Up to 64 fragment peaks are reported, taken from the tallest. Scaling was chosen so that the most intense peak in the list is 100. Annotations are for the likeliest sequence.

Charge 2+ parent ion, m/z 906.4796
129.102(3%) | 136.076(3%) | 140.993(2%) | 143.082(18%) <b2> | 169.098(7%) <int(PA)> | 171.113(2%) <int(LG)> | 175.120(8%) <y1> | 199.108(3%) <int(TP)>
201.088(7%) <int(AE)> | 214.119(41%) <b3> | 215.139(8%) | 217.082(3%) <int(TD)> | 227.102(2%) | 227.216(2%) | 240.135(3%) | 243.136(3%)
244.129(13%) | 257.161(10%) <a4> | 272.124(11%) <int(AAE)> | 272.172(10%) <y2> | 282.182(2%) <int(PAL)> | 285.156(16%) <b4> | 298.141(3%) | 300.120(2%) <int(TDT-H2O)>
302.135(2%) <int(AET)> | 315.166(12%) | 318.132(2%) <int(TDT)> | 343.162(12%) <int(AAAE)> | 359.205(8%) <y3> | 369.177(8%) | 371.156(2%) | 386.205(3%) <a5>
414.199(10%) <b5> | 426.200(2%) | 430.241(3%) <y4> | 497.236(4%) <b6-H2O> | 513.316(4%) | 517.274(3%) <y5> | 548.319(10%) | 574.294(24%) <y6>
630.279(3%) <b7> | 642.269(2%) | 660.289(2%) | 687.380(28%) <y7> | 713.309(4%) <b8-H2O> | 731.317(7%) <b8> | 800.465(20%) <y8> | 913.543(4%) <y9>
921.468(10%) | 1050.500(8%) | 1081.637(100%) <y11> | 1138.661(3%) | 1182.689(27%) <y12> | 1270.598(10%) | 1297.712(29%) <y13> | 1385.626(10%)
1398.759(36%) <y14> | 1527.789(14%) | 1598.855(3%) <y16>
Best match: AAAAETDTPALILGSASPR
Chance of being right: 99%
Modifications: none | Precursor mass error: +1.2 ppm | Explained intensity: 77% | Backbone bonds with an ion: 16 of 18 | From protein: dTTP/UTP pyrophosphatase (Pden_1791, A1B2Z4) | Protein positions: 16-34 | Taxon: Paracoccus denitrificans | Precursor neutral mass: 1810.945 Da

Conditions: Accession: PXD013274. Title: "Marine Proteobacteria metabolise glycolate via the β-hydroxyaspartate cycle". The sample originates from Paracoccus denitrificans PD1222. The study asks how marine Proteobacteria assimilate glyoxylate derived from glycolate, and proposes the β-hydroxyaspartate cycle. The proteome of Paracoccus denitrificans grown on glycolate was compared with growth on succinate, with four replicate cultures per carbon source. Recorded for this sample: strain: PD1222; material: cells; time: mid-exponential phase; extract: SDS lysate, tryptic peptides (SP3). Proteins were digested with trypsin. Instrument for these spectra: Q Exactive.